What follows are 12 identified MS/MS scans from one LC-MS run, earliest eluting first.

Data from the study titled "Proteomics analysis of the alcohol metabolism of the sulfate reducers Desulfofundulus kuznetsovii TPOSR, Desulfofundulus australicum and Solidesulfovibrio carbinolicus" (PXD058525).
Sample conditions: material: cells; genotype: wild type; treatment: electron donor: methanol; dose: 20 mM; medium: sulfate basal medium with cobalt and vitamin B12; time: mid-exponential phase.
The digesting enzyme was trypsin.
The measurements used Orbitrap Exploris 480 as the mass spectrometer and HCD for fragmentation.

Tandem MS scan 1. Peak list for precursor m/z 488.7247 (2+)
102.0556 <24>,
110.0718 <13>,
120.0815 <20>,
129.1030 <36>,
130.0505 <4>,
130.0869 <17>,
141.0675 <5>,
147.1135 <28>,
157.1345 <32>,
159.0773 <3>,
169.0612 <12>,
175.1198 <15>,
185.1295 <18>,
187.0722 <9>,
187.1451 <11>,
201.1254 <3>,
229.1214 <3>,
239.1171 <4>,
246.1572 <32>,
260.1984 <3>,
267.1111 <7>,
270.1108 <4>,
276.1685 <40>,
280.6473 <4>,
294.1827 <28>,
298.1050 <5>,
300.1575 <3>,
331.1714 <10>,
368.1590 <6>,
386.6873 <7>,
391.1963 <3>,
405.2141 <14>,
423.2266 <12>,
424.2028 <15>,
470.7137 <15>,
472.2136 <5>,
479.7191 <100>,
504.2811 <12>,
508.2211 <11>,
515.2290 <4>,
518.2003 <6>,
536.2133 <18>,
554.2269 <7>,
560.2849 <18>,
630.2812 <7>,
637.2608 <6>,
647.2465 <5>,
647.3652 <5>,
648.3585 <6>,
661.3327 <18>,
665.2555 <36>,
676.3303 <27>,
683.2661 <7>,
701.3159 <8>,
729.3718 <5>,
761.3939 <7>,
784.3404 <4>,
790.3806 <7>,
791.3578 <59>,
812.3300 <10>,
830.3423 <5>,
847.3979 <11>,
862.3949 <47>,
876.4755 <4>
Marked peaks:
mz,ion
102.0556,a1
110.0718,imm H
120.0815,imm F
129.1030,y1-H2O
130.0869,y1-NH3
147.1135,y1
159.0773,a2
169.0612,b2-H2O
187.0722,b2
239.1171,internal TH
267.1111,internal HE
280.6473,y4^2
294.1827,y2
298.1050,b3-H2O
331.1714,y5^2
368.1590,internal ETH
386.6873,y6-H2O^2
405.2141,y3-H2O
423.2266,y3
424.2028,y7^2
479.7191,parent-H2O^2
515.2290,internal THEF
536.2133,b5-H2O
554.2269,b5
560.2849,y4
661.3327,y5
665.2555,b6-H2O
683.2661,b6
790.3806,y6
812.3300,b7-H2O
830.3423,b7
847.3979,y7
Call: EGETHEFK
Estimated confidence: almost certain
Not ruled out: none

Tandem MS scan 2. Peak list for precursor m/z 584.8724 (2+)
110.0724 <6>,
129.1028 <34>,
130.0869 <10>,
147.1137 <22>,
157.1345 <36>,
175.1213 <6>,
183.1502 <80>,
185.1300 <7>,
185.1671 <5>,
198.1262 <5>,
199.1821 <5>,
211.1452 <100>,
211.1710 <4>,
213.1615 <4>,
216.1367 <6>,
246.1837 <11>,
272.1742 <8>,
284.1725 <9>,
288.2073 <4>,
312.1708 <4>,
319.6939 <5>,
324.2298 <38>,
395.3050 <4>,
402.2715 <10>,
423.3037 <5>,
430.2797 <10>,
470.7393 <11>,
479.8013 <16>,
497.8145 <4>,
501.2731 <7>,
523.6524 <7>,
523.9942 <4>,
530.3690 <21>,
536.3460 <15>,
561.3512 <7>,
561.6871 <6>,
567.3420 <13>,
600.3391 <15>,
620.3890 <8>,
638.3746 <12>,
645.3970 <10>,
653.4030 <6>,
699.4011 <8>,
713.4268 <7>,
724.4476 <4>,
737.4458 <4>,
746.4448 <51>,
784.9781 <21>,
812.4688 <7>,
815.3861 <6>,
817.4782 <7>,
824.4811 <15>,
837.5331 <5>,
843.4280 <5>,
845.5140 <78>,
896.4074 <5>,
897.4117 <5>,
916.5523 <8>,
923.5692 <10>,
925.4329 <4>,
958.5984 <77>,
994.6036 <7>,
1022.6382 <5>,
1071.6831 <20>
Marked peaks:
mz,ion
129.1028,y1-H2O
130.0869,y1-NH3
147.1137,y1
183.1502,a2
185.1671,internal IV-CO
211.1452,b2
213.1615,internal IV
246.1837,y2
324.2298,b3
395.3050,a4
402.2715,y4
423.3037,b4
479.8013,y9^2
530.3690,y5
536.3460,y10^2
645.3970,y6
746.4448,y7
845.5140,y8
923.5692,b9
958.5984,y9
1022.6382,b10
1071.6831,y10
Call: PLIVTDKGVVK
Estimated confidence: almost certain
Not ruled out: none

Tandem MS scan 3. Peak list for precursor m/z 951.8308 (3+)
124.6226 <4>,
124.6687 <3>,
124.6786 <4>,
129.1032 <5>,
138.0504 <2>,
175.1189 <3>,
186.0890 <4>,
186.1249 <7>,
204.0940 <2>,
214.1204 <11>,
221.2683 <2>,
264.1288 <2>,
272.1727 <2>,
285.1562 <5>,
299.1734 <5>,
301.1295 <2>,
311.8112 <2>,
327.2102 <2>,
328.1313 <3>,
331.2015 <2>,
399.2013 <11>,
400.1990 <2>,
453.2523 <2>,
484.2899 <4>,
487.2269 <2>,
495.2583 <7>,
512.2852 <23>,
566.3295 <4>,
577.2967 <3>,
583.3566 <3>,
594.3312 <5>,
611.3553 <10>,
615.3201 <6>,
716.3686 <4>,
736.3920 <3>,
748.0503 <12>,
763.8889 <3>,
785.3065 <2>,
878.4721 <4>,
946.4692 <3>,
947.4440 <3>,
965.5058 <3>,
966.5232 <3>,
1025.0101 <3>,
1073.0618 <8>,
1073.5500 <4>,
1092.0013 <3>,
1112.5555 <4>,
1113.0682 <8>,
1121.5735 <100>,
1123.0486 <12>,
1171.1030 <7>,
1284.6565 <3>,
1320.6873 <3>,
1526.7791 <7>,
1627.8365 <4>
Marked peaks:
mz,ion
175.1189,y1
186.0890,internal AN
186.1249,a2
214.1204,b2
285.1562,b3
299.1734,internal ANL
399.2013,b4
484.2899,a5
495.2583,b5-NH3
512.2852,b5
583.3566,a6
594.3312,b6-NH3
611.3553,b6
736.3920,y6
763.8889,y15^2
878.4721,y8
965.5058,y9
1112.5555,y21-H2O^2
1113.0682,y21-NH3^2
1121.5735,y11
1171.1030,y22^2
1284.6565,y24^2
1526.7791,y15
1627.8365,y16
Call: NVANLVPPYEKTPGNHGVSAAVEYAVR picked at isotope +1
Estimated confidence: highly likely
Not ruled out: none

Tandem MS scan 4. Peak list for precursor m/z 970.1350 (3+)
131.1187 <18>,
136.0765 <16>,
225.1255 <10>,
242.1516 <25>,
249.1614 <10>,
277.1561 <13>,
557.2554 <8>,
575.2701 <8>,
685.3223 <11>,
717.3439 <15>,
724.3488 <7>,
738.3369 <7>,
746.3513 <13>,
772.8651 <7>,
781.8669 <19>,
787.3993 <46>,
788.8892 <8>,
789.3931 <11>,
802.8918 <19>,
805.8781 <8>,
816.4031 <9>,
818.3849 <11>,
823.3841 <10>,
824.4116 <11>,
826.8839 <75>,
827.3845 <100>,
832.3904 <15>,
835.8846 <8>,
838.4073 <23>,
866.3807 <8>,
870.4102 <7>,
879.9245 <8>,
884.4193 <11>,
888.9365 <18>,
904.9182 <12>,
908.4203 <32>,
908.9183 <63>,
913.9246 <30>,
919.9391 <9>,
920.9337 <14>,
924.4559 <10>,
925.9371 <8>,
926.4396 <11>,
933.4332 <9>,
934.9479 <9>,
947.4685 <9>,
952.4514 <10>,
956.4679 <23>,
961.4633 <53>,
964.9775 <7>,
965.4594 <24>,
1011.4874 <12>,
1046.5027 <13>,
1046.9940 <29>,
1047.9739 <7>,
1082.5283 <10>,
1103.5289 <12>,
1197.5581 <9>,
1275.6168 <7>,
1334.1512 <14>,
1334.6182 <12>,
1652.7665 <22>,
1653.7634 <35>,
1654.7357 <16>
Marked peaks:
mz,ion
136.0765,imm Y
225.1255,b2-NH3
242.1516,b2
685.3223,y13^2
787.3993,y7
816.4031,b8
818.3849,y16-NH3^2
826.8839,y16^2
827.3845,y16^2 M+1
908.4203,y17^2
908.9183,y17^2 M+1
924.4559,y8
961.4633,b9-H2O
964.9775,y18^2
1011.4874,y9
1046.5027,y19^2
1082.5283,y10
1197.5581,y11
1652.7665,y16
1653.7634,y16 M+1
Call: LQSGDTTLYLYPADTADASHPEESVAR picked at isotope +1
Estimated confidence: highly likely
Not ruled out: none

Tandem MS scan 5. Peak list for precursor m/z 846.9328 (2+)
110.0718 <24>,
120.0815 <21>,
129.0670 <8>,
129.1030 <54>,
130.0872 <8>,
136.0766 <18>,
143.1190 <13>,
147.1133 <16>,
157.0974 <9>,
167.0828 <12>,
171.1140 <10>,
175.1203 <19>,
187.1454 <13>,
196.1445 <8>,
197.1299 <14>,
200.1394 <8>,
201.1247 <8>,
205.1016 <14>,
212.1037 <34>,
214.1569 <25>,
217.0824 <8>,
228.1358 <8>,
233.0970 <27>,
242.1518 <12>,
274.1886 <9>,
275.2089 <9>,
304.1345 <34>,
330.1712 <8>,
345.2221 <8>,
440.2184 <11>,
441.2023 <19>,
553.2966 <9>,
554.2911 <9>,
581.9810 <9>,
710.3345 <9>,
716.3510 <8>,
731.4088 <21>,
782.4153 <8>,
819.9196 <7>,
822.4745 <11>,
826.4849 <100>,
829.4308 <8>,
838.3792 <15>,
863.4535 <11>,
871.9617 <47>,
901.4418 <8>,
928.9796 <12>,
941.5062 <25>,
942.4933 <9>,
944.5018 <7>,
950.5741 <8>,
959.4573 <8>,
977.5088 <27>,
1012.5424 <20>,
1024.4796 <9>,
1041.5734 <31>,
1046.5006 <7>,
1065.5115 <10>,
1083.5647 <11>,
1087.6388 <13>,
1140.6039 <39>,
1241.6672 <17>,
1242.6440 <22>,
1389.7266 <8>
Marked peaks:
mz,ion
120.0815,imm F
175.1203,y1
205.1016,a2
233.0970,b2
274.1886,y2
304.1345,b3
345.2221,y3
553.2966,internal PGDVIA
826.4849,y8
941.5062,y9
1012.5424,y10
1083.5647,y11
1140.6039,y12
1241.6672,y13
Call: TMAFTGAADPGDVIAVR picked at isotope +1
Estimated confidence: almost certain
Not ruled out: none

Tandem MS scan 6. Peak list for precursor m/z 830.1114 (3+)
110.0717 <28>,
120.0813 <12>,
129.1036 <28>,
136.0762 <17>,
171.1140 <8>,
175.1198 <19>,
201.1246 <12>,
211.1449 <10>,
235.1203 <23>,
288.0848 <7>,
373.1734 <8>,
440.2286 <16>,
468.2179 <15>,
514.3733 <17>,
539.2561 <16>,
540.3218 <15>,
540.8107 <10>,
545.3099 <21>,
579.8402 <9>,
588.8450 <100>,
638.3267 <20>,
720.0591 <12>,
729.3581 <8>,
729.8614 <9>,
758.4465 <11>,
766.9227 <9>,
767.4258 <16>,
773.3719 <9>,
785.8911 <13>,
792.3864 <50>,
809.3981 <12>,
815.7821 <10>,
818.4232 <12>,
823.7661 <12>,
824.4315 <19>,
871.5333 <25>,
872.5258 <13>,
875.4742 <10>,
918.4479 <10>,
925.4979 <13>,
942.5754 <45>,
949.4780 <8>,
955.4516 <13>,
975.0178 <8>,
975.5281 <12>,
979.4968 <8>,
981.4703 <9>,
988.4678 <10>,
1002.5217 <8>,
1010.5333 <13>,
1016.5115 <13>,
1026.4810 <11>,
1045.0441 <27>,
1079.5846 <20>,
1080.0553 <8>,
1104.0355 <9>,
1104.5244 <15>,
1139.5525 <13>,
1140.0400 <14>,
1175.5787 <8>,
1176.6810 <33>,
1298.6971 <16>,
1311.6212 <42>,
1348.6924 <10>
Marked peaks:
mz,ion
110.0717,imm H
171.1140,internal AV
175.1198,y1
201.1246,internal VT
235.1203,internal PH
440.2286,a5
468.2179,b5
514.3733,y4
539.2561,b6
540.3218,y9^2
579.8402,y10-H2O^2
588.8450,y10^2
638.3267,b7
758.4465,y6
766.9227,y14^2
767.4258,y14^2 M+1
773.3719,b16^2
823.7661,parent-H2O^3
824.4315,y15^2
871.5333,y7
925.4979,y17^2
942.5754,y8
955.4516,b10
975.0178,y18^2
975.5281,y18^2 M+1
1010.5333,y19^2
1026.4810,b11
1139.5525,b12
1176.6810,y10
1311.6212,b14
Call: GATTHAVTTDALGDPHALEDILIR picked at isotope +1
Estimated confidence: almost certain
Not ruled out: none

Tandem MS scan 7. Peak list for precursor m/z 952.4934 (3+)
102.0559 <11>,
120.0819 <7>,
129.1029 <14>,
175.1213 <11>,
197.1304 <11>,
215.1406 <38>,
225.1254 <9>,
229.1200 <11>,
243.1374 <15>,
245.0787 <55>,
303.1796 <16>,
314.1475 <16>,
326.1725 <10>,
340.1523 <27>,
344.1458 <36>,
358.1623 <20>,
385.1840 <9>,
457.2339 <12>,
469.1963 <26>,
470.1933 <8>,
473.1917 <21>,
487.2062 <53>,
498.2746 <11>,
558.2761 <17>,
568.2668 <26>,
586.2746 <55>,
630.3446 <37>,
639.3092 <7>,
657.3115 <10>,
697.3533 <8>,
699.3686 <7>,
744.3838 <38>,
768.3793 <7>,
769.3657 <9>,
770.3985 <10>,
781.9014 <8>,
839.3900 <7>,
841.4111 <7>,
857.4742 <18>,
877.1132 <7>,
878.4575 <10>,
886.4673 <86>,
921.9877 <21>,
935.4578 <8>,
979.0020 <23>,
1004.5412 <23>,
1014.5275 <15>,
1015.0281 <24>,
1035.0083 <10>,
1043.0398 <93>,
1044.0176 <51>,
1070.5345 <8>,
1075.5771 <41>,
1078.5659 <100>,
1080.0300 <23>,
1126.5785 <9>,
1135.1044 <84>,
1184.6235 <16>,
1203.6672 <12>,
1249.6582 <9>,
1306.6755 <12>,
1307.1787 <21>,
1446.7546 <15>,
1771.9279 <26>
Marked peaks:
mz,ion
102.0559,a1
120.0819,imm F
175.1213,y1
215.1406,a2
225.1254,b2-H2O
229.1200,internal ID
243.1374,b2
245.0787,internal DE
303.1796,y3
314.1475,internal AGAN
326.1725,internal PLD
340.1523,b3-H2O
344.1458,internal DEV
358.1623,b3
457.2339,internal IDEV
469.1963,b4-H2O
487.2062,b4
568.2668,b5-H2O
586.2746,b5
630.3446,y6
697.3533,internal PLDENK
699.3686,b6
744.3838,y7
770.3985,b7
857.4742,y8
886.4673,y16^2
921.9877,y17^2
979.0020,y18^2
1004.5412,y9
1014.5275,y19^2
1015.0281,y19^2 M+1
1043.0398,y20^2
1075.5771,y10
1078.5659,y21^2
1126.5785,y22-NH3^2
1135.1044,y22^2
1184.6235,y23^2
1203.6672,y11
1306.6755,y25^2
1307.1787,y25^2 M+1
1446.7546,y13
1771.9279,y16
Call: EIDEVIAGANAPLDENKAFINPMVGAR picked at isotope +1
Estimated confidence: almost certain
Not ruled out: none

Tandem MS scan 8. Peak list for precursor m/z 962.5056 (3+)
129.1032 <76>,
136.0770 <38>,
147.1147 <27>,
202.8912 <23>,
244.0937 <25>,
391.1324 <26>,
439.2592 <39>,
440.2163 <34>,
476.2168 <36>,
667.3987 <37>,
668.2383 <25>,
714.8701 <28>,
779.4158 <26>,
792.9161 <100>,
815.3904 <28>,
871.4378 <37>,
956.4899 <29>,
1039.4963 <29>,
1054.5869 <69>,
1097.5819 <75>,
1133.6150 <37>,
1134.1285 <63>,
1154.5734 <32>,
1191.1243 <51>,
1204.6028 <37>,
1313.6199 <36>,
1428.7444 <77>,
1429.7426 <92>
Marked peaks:
mz,ion
136.0770,imm Y
244.0937,b3
391.1324,b4
439.2592,internal PLLD
440.2163,b5-CH4SO
667.3987,y7
714.8701,y14^2
956.4899,parent-NH3^3
1054.5869,y20^2
1097.5819,y11
1133.6150,y22^2
1191.1243,y23^2
1428.7444,y14
1429.7426,y14 M+1
Call: GADM[+15.9949]LDGTPLLDIKPYAPAFDAPAGPVR picked at isotope +1
Estimated confidence: highly likely
Not ruled out: none

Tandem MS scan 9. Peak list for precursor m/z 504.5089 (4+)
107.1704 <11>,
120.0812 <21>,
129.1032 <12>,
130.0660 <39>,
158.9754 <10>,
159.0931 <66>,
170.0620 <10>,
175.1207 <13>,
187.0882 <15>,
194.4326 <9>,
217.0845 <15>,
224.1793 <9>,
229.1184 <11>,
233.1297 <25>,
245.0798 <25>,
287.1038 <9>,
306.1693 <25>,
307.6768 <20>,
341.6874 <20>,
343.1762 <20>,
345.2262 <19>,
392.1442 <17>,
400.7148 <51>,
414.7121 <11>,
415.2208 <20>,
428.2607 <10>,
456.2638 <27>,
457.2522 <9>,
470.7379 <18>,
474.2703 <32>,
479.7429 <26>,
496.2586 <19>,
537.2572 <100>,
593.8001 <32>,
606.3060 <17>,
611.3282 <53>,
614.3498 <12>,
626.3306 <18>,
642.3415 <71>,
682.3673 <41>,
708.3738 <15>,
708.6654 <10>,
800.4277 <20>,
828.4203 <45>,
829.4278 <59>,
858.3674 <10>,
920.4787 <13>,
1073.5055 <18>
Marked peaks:
mz,ion
120.0812,imm F
159.0931,imm W
175.1207,y1
217.0845,internal DE-CO
229.1184,internal ID
245.0798,internal DE
306.1693,y5^2
341.6874,y6^2
343.1762,b3
345.2262,y3
414.7121,b6^2
415.2208,y7^2
456.2638,b4
470.7379,y8-H2O^2
474.2703,y4
479.7429,y8^2
537.2572,y9^2
593.8001,y10^2
611.3282,y5
642.3415,b5
682.3673,y6
800.4277,a6
828.4203,b6
829.4278,y7
1073.5055,y9
Call: ADRIWWIDEFAHEVAR picked at isotope +1
Estimated confidence: almost certain
Not ruled out: none

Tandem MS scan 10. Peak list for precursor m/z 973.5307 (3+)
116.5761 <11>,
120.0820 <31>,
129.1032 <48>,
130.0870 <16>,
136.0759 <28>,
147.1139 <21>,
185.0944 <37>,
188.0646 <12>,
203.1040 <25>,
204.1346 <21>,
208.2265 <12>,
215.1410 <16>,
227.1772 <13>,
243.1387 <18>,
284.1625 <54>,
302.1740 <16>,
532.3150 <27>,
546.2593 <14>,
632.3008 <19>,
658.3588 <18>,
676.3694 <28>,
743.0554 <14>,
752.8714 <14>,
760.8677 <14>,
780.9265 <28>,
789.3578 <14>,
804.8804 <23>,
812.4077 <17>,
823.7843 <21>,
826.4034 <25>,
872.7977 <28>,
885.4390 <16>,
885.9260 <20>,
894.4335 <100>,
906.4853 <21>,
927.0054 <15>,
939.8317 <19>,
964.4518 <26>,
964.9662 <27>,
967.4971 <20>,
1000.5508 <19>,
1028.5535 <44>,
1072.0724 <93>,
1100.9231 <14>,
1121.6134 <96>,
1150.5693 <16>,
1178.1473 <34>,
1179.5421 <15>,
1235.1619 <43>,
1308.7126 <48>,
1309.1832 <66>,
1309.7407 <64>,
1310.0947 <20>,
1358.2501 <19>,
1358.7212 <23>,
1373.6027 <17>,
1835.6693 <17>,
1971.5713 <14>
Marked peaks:
mz,ion
120.0820,imm F
129.1032,y1-H2O
130.0870,y1-NH3
136.0759,imm Y
147.1139,y1
185.0944,b2-H2O
203.1040,b2
227.1772,internal II
284.1625,b3-H2O
302.1740,b3
532.3150,y5
546.2593,b5-NH3
658.3588,b6-H2O
676.3694,b6
780.9265,y14^2
1028.5535,y18^2
1072.0724,y19^2
1121.6134,y20^2
1178.1473,y21^2
1235.1619,y22^2
1308.7126,y23^2
1358.2501,y24^2
Call: TTVFNLVSGFYKPTRGEIIFDGQSIK picked at isotope +1
Estimated confidence: highly likely
Not ruled out: none

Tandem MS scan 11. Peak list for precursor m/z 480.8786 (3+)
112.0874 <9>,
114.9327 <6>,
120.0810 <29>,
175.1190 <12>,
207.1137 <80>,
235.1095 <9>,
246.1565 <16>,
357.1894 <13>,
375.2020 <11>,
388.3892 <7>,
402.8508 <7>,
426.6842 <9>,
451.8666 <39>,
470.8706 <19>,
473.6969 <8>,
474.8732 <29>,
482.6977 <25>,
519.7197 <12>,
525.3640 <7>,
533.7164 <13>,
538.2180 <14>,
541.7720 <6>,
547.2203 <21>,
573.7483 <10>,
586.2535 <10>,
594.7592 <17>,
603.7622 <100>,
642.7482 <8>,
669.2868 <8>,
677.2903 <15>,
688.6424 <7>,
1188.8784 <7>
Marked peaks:
mz,ion
112.0874,imm R-NH3
120.0810,imm F
175.1190,y1
207.1137,a2
235.1095,b2
246.1565,y2
357.1894,y3-H2O
375.2020,y3
451.8666,y11^3
473.6969,y8-H2O^2
474.8732,parent-H2O^3
482.6977,y8^2
538.2180,y9-H2O^2
547.2203,y9^2
594.7592,y10-H2O^2
603.7622,y10^2
677.2903,y11^2
Call: SFLEFFAGEEAR with a calcium ion in place of two protons (+37.947 Da); the site is not settled
Estimated confidence: highly likely
Not ruled out: none

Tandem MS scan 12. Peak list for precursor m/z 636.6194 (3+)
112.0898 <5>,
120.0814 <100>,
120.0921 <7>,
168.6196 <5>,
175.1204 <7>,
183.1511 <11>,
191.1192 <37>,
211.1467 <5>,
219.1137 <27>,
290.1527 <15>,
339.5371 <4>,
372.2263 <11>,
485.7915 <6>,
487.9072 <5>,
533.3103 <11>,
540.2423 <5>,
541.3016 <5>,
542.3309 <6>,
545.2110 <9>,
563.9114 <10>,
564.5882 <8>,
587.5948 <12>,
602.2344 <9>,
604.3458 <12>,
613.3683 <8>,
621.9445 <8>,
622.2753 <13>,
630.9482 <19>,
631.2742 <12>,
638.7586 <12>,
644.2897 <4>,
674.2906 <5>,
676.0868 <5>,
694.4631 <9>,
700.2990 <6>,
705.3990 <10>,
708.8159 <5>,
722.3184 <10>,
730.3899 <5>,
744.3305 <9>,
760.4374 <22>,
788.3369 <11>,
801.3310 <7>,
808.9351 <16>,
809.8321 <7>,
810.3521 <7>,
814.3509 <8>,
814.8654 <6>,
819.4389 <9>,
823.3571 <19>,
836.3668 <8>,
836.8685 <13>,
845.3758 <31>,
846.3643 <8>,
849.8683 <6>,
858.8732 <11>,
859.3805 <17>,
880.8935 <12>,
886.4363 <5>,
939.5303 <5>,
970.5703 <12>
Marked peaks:
mz,ion
120.0814,imm F
175.1204,y1
191.1192,a2
219.1137,b2
290.1527,b3
533.3103,y5
540.2423,y15^3
587.5948,y17^3
604.3458,y6
630.9482,parent-NH3^3
644.2897,y12^2
700.2990,y13-NH3^2
705.3990,y7
708.8159,y13^2
744.3305,y14^2
801.3310,y15-NH3^2
819.4389,y8
836.3668,y16-H2O^2
836.8685,y16-NH3^2
845.3758,y16^2
880.8935,y17^2
Call: FAAMAEIMGENTAGLSTR with a calcium ion in place of two protons (+37.947 Da); the site is not settled
Estimated confidence: highly likely
Not ruled out: none